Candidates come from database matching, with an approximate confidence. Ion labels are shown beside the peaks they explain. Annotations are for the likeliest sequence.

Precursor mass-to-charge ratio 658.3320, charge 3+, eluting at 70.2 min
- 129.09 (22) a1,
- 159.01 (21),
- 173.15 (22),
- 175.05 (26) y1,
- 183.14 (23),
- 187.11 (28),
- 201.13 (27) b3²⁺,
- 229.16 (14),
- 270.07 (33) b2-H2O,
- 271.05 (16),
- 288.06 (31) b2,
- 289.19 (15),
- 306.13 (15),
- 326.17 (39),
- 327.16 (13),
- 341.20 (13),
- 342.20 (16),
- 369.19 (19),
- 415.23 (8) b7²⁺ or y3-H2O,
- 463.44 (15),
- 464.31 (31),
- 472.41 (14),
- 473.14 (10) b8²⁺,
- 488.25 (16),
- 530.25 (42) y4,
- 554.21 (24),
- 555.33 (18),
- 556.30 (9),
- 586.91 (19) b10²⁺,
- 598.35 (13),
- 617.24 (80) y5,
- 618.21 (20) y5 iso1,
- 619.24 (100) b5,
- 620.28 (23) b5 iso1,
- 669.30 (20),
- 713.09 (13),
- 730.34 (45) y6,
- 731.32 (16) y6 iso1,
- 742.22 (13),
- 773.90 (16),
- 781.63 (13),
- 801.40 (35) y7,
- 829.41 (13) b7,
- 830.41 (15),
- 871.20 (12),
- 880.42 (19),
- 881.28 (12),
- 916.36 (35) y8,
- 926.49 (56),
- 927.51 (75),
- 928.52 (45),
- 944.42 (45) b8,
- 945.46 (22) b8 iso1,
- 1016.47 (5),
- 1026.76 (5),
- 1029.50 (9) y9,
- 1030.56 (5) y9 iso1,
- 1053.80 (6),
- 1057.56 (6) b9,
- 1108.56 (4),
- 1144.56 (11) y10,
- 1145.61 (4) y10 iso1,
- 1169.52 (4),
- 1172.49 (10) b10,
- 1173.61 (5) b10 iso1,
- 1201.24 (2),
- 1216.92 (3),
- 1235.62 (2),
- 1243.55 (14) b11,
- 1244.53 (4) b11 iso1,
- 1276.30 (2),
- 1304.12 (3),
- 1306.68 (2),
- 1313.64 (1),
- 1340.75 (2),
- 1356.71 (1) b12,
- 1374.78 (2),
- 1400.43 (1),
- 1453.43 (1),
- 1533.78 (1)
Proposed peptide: RMLAM(ox)PLDLDALSPEER 0.90; RM(ox)LAMPLDLDALSPEER 0.10
The site of the modification is ambiguous.
Modifications: oxidation on M5
Monoisotopic mass: 1971.9758 Da
Error: -0.8 ppm
Intensity explained: 49%
Bonds covered: 11 of 16
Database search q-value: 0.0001
Taxon: Mus musculus
Neutral mass: 1971.974 Da
Order not shown by the fragments: R1-M2, A4-M5, P6-L7, P14-E16

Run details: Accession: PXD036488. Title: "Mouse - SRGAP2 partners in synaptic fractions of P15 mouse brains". The sample was prepared from Mus musculus. Protease: trypsin. Instrument used: Orbitrap Fusion. Fragmentation used: HCD. Expect fragment mass errors of up to 0.5 m/z.